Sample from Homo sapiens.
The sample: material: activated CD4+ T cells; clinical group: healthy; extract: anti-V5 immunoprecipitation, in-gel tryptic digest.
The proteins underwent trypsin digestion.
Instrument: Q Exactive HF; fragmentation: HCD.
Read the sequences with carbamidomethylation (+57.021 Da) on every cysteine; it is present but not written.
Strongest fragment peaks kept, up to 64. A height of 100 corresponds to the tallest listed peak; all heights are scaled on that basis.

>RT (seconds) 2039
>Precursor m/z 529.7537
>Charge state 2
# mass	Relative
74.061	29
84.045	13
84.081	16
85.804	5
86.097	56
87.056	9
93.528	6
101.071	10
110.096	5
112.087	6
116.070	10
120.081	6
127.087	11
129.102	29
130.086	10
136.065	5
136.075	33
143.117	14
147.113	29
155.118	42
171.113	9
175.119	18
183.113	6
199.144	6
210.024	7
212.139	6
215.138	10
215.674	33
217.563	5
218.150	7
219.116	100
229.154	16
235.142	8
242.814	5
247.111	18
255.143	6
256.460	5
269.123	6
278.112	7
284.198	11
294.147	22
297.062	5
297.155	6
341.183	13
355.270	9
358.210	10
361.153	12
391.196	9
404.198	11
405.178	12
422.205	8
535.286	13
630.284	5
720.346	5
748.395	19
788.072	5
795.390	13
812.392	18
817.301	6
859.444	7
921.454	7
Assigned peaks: 219.116 [a2] | 86.097 [imm L/I] | 136.075 [imm Y] | 147.113 [y1] | 129.102 [y1-H2O] | 294.147 [y2] | 748.395 [y6-CH4SO] | 247.111 [b2] | 812.392 [y6] | 84.081 [imm K-NH3] | 535.286 [y4] | 84.045 [imm Q-NH3] | 405.178 [y3-NH3] | 361.153 [b3] | 404.198 [y3-H2O] | 101.071 [imm Q] | 130.086 [y1-NH3] | 358.210 [y3-CH4SO] | 391.196 [int. NYI] | 87.056 [imm N] | 422.205 [y3] | 183.113 [b2-CH4SO] | 297.155 [b3-CH4SO]
Matches:
- M(ox)VNYIQM(ox)K | 99%
Modifications: oxidation on M1 and oxidation on M7; Precursor mass error: -0.7 ppm; Matched intensity: 55%; Cleavages seen: 6 of 7; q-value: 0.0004; Neutral mass: 1057.493 Da